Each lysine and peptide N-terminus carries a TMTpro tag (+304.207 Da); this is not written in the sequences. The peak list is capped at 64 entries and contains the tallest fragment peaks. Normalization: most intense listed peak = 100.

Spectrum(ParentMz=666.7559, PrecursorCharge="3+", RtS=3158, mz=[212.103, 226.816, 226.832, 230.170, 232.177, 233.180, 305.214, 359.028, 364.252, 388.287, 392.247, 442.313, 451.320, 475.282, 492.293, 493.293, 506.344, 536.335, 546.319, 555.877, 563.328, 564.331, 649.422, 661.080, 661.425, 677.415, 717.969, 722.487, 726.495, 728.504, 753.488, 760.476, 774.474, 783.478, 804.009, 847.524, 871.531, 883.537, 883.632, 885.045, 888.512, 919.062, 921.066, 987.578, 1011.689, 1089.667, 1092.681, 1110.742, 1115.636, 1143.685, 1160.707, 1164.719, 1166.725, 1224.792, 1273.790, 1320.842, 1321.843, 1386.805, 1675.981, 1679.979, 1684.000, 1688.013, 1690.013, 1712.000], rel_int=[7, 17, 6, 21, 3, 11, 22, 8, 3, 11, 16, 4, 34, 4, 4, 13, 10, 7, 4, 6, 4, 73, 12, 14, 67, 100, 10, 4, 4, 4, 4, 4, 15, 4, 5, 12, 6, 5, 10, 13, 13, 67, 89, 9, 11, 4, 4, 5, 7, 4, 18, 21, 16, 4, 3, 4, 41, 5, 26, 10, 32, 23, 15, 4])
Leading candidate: STALPNVQKK
Confidence: confident
Modifications: only the fixed ones
Molecular formula: C71[13C]21H159N17[15N]6O24
Theoretical neutral mass: 1997.2455 Da
Precursor mass error: +0.2 ppm
Share of listed intensity explained: 52%
Bond coverage: 9 of 9
Protein match: Large ribosomal subunit protein bL28 (rpmB, A0A1Z3NAV2)
Position in protein: 26-35
Organism: Bdellovibrio bacteriovorus
Precursor neutral mass: 1997.246 Da
Explained peaks:
212.103 int PN
305.214 intact tag
364.252 a1
392.247 b1
442.313 y2^2
451.320 y1
475.282 b2-H2O
493.293 b2
506.344 y3^2
536.335 a3
546.319 b3-H2O
555.877 y4^2
564.331 b3
649.422 a4
661.080 p-NH3^3
661.425 y6^2
677.415 b4
717.969 y7^2
753.488 y8^2
774.474 b5
804.009 y9^2
871.531 int PNVQK
888.512 b6
987.578 b7
1011.689 y3
1110.742 y4
1115.636 b8
1224.792 y5
1321.843 y6

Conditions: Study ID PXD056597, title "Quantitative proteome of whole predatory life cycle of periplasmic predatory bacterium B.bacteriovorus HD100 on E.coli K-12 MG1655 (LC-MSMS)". Derived from Bdellovibrio bacteriovorus HD100. Sample conditions: strain: HD100 and K-12 MG1655; material: cell pellet; genotype: wild type; medium: Ca/HEPES buffer. The proteins were cleaved with trypsin. Spectrometer: Orbitrap Fusion Lumos.